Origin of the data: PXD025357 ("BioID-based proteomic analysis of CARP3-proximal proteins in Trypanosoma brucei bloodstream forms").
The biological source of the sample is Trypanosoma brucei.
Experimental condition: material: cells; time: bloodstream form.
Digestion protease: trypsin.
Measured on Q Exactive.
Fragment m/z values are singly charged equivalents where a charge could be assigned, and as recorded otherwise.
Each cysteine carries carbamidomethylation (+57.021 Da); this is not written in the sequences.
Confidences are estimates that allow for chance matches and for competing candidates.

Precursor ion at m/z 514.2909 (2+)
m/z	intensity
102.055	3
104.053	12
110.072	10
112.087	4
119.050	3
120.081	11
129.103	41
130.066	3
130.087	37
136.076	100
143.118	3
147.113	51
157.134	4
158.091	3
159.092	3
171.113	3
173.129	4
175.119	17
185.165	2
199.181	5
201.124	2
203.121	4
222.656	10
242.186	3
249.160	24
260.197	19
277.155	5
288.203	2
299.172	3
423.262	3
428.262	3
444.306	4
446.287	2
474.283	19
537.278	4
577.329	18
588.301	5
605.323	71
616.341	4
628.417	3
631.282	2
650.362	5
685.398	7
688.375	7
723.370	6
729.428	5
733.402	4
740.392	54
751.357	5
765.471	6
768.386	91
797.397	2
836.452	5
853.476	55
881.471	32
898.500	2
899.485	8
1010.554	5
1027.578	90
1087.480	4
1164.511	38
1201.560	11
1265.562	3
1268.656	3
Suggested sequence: RLGFMYLK (confident)
Modifications: none | Theoretical neutral mass: 1026.5685 Da | Mass error: -1.2 ppm | Share of listed intensity explained: 78% | Backbone bonds with an ion: 4 of 7 | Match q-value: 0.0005 | Residues whose order the peaks leave open: R1-F4
Peak assignments: 136.076 imm. Y, 768.386 b6, 1027.578 p, 605.323 b5, 853.476 a7, 740.392 a6, 147.113 y1, 129.103 y1-H2O, 130.087 y1-NH3, 881.471 b7, 249.160 int. YL-CO, 474.283 b4, 260.197 y2, 577.329 a5, 104.053 imm. M, 120.081 imm. F, 751.357 b6-NH3, 277.155 int. YL, 588.301 b5-NH3, 537.278 y4-NH3, 112.087 imm. R-NH3, 423.262 y3, 143.118 int. LG-CO, 242.186 y2-H2O, 171.113 int. LG, 446.287 a4